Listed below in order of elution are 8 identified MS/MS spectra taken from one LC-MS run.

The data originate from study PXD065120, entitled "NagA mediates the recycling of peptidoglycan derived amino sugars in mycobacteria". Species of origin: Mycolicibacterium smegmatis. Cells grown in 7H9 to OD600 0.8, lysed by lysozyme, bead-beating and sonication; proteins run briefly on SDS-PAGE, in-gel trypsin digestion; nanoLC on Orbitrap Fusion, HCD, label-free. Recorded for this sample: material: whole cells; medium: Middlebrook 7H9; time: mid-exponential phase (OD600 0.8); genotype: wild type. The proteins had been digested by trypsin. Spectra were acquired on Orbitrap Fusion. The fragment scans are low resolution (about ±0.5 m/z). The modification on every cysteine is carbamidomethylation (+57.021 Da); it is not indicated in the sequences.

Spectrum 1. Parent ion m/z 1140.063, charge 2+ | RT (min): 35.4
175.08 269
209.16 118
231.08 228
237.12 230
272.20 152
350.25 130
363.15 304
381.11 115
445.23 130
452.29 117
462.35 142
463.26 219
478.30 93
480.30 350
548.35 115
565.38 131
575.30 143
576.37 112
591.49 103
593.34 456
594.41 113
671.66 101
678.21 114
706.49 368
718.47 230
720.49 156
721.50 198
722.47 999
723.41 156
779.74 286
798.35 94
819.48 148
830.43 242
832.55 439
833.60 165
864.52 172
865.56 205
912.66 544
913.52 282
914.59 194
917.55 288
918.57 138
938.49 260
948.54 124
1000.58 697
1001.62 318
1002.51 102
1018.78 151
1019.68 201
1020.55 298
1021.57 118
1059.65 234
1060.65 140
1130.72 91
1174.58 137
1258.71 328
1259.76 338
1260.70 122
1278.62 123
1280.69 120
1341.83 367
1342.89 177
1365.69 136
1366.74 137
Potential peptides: {"DKHVIIIGGGDTGADCLGTSHR": "90%"}
Backbone bonds with an ion: 9 of 21
Neutral mass: 2278.111 Da
Peak assignments: y1 175.08, y7 830.43, y11 1174.58, y20++ 1018.78, b3 381.11, b4 480.30, b5 593.34, b6 706.49, b7 819.48, b3-H2O 363.15, b4-H2O 462.35, b4-NH3 463.26, b5-H2O 575.30, a4 452.29, a5 565.38, b5 isotope 594.41

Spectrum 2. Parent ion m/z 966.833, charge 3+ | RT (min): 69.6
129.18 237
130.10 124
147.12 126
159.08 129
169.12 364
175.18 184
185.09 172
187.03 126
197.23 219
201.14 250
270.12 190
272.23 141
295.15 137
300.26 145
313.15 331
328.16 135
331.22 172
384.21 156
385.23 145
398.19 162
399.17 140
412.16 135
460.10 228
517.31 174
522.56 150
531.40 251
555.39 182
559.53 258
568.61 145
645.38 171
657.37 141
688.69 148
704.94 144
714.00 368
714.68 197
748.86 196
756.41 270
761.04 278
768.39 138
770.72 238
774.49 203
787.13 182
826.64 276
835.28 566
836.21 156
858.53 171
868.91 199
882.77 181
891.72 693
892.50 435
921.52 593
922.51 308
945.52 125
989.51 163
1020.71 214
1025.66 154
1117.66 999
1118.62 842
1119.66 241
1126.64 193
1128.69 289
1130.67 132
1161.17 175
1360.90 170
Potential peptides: {"AGTTVSHKDKDGNDIELPVFGSVAEAIK": "99%"}
Backbone bonds with an ion: 11 of 27
Neutral mass: 2897.477 Da
Peak assignments: y1 147.12, y5 531.40, y8 774.49, y9 921.52, y10 1020.71, y11 1117.66, y11++ 559.53, b6 517.31, b10 1025.66, b14++ 714.00, b15++ 770.72, b16++ 835.28, b17++ 891.72, b19++ 989.51, b4-H2O 313.15, b14-H2O++ 704.94, b2 or y1-H2O 129.18, b4 or y3 331.22, y9 isotope 922.51, y11 isotope 1118.62

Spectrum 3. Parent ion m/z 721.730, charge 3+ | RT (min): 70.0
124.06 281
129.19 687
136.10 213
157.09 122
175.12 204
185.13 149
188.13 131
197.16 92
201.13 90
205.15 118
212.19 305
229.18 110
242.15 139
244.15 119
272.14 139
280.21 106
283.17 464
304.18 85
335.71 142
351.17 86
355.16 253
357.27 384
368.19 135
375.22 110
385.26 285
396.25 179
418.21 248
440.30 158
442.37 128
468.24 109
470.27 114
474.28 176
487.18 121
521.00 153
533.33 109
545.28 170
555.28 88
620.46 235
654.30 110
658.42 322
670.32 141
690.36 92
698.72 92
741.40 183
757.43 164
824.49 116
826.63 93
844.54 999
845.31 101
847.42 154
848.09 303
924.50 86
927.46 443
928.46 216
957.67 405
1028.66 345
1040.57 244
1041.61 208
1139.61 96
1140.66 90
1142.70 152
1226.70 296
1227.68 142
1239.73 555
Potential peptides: {"LKDLPSLGISVLGEAHDTAAR": "99%"}
Backbone bonds with an ion: 14 of 20
Neutral mass: 2162.168 Da
Peak assignments: y1 175.12, y4 418.21, y5 533.33, y6 670.32, y6++ 335.71, y7 741.40, y9 927.46, y10 1040.57, y10++ 521.00, y11 1139.61, y12 1226.70, y17++ 847.42, b2 242.15, b3 357.27, b4 470.27, b6 654.30, b8 824.49, y2-NH3 229.18, a4 442.37, y9 isotope 928.46, y12 isotope 1227.68

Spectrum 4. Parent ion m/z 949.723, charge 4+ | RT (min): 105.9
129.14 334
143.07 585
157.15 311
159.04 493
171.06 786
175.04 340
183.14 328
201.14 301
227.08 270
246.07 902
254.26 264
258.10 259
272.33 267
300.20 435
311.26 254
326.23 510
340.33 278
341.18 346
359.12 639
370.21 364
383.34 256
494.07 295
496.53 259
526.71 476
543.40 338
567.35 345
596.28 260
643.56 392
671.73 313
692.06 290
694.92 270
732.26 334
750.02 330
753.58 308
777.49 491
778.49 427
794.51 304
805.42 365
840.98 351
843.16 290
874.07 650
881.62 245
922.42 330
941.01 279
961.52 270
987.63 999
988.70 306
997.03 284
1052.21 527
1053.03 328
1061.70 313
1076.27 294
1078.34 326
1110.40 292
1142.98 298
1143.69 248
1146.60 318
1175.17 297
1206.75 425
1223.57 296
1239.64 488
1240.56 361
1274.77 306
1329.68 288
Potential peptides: {"ADPLDLQGAGDQGLM[+15.9949]FGYAIGDTPELM[+15.9949]PLPIALAHR": "90%"}
Backbone bonds with an ion: 11 of 35
Neutral mass: 3794.863 Da
Peak assignments: y1 175.04, y3 383.34, y4 496.53, y5 567.35, y7 777.49, y9 987.63, y16++ 874.07, y20++ 1076.27, y22++ 1223.57, b7 753.58, b9 881.62, a2 159.04, y9 isotope 988.70

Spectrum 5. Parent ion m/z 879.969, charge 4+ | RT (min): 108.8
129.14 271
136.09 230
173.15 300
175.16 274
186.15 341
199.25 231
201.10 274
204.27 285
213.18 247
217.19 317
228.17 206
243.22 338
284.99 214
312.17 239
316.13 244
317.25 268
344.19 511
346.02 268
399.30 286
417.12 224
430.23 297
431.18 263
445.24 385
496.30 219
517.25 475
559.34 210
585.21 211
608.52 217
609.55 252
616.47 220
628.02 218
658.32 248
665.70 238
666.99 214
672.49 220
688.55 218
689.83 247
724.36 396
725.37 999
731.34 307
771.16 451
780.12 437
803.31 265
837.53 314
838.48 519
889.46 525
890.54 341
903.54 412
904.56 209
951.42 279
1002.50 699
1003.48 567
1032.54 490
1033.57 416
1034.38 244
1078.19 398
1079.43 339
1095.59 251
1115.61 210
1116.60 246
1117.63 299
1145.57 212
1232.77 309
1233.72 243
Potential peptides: {"KAMLQDMAILTGGQVISEEVGLSLETADVSLLGK": "90%"}
Backbone bonds with an ion: 13 of 33
Neutral mass: 3515.847 Da
Peak assignments: y3 317.25, y4 430.23, y5 517.25, y6 616.47, y7 731.34, y9 903.54, y10 1032.54, y11 1145.57, y12 1232.77, b6++ 344.19, b8 889.46, b8++ 445.24, b9 1002.50, b10 1115.61, y1-H2O 129.14, y2-H2O 186.15, b8 isotope 890.54, y9 isotope 904.56, b9 isotope 1003.48, y12 isotope 1233.72

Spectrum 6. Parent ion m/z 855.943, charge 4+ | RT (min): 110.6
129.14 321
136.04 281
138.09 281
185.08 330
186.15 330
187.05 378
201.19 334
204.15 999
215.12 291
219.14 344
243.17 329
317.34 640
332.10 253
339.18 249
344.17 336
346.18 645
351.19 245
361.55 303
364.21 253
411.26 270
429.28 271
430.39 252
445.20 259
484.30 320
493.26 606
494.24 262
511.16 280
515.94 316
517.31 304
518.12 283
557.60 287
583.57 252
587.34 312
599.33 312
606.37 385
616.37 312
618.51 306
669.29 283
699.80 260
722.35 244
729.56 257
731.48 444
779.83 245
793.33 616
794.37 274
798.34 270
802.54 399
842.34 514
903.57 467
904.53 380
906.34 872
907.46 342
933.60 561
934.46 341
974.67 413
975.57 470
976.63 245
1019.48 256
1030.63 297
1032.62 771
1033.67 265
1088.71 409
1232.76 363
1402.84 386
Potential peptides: {"AM[+15.9949]LQDM[+15.9949]AILTGGQVISEEVGLSLETADVSLLGK": "99%"}
Backbone bonds with an ion: 17 of 32
Neutral mass: 3419.743 Da
Peak assignments: y2 204.15, y3 317.34, y4 430.39, y5 517.31, y6 616.37, y7 731.48, y8 802.54, y9 903.57, y10 1032.62, y12 1232.76, y14 1402.84, b2 219.14, b3 332.10, b6 722.35, b7 793.33, b8 906.34, b9 1019.48, y1-H2O 129.14, y2-H2O 186.15, b7 isotope 794.37, b8 isotope 907.46, y10 isotope 1033.67

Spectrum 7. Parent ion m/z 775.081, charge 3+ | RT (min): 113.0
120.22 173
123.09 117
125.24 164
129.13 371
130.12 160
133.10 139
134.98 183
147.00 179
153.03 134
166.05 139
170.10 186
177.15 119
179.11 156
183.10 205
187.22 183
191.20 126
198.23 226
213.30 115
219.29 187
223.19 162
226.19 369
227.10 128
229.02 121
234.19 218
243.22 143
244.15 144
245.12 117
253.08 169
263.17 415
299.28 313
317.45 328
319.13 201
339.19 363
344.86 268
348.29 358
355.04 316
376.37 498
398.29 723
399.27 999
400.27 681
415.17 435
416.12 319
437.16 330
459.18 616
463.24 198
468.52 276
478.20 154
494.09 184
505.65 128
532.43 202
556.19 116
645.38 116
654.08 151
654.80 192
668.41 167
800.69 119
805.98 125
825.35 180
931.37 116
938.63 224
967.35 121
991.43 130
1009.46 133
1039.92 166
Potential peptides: {"GVPQIEVTFDIDANGIVHVTAK": "90%"}
Backbone bonds with an ion: 4 of 21
Neutral mass: 2322.221 Da
Peak assignments: y1 147.00, y3 319.13, y9 938.63, y10 1009.46, b5-NH3 478.20, a3 226.19, a2 or y1-H2O 129.13, immonium F 120.22

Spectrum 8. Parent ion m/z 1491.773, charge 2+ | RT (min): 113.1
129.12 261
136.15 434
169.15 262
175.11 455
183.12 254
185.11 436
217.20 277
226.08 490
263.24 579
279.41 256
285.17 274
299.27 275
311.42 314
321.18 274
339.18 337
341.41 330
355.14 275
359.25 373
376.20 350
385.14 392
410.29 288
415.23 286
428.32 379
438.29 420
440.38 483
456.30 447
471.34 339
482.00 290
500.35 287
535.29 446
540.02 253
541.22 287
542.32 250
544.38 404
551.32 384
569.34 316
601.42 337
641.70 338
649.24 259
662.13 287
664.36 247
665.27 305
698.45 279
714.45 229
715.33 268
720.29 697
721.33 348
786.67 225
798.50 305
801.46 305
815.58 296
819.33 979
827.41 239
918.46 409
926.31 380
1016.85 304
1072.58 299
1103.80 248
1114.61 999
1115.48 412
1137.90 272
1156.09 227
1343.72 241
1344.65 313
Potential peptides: {"AVGIDLGTTNSVVAVLEGGDPVVVANSEGSR": "90%"}
Backbone bonds with an ion: 10 of 30
Neutral mass: 2981.531 Da
Peak assignments: y1 175.11, y5 535.29, y6 649.24, y7 720.29, y8 819.33, y9 918.46, y11 1114.61, y14 1343.72, b5 456.30, b6 569.34, b5-H2O 438.29, b6-H2O 551.32, y7 isotope 721.33, y11 isotope 1115.48